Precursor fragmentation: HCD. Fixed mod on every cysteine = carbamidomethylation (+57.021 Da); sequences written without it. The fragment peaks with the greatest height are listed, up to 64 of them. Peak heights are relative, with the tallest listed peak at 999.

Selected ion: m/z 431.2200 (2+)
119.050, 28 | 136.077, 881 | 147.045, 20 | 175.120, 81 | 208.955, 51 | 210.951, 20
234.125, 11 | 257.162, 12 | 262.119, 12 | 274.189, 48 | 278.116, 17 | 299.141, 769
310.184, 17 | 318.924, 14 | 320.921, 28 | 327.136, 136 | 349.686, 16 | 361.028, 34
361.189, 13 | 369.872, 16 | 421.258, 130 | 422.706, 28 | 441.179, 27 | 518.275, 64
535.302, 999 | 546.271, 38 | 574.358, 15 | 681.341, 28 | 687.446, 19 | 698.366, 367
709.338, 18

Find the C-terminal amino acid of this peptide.
Arginine [R].

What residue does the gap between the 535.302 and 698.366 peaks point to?
The gap amounts to 163.064; the matching residue is tyrosine (Y) at residue mass 163.063.

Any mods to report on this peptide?
None.

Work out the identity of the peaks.
175.120 y1 +R | 274.189 y2 +V | 421.258 y3 +F | 535.302 y4 +N | 698.366 y5 +Y | 349.686 y5++ | 327.136 b2 +YY | 441.179 b3 +N | 257.162 y2-NH3 | 518.275 y4-NH3 | 681.341 y5-NH3 | 299.141 a2 | 422.706 prec-NH3++ | 234.125 int(NF-CO) | 262.119 int(NF) | 278.116 int(YN) | 361.189 int(NFV) | 136.077 imm(Y)

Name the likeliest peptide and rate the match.
* YYNFVR (high, 99%)

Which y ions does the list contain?
y1, y2, y3, y4 and y5.

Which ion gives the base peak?
The signal at m/z 535.302 is annotated y4: the last 4 residues (NFVR), charge 1+.

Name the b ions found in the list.
b2 and b3.